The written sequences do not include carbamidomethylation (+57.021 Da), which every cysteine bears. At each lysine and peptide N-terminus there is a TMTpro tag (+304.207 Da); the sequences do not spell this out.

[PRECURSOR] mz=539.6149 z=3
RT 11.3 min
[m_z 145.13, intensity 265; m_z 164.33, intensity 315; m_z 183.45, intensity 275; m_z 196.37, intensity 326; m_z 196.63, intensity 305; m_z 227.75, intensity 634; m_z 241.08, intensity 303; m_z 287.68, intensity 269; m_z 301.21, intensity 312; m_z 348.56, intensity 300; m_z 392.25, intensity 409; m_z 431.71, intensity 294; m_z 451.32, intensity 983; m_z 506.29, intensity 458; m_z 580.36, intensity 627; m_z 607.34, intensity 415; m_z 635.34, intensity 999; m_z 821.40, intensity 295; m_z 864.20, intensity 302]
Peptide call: SNEEGSEEK
Confidence in the match: secure, 99%
Could also be: none
Mods: only the fixed ones
Chemical formula: C54[13C]14H111N13[15N]4O27
Theoretical neutral mass: 1615.8186 Da
Precursor mass error: +2.6 ppm
Matched intensity: 52%
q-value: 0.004
Protein's organism: Homo sapiens
Measured neutral mass: 1615.823 Da
Assigned peaks:
m/z 635.34: b3
m/z 451.32: y1
m/z 580.36: y2
m/z 506.29: b2
m/z 607.34: a3
m/z 392.25: b1
m/z 821.40: b5

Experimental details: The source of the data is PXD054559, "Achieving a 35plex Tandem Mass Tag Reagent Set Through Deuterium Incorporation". The material is from Homo sapiens. Recorded for this sample: material: cells. Protein digestion was performed with trypsin. The peptide ions were fragmented by HCD.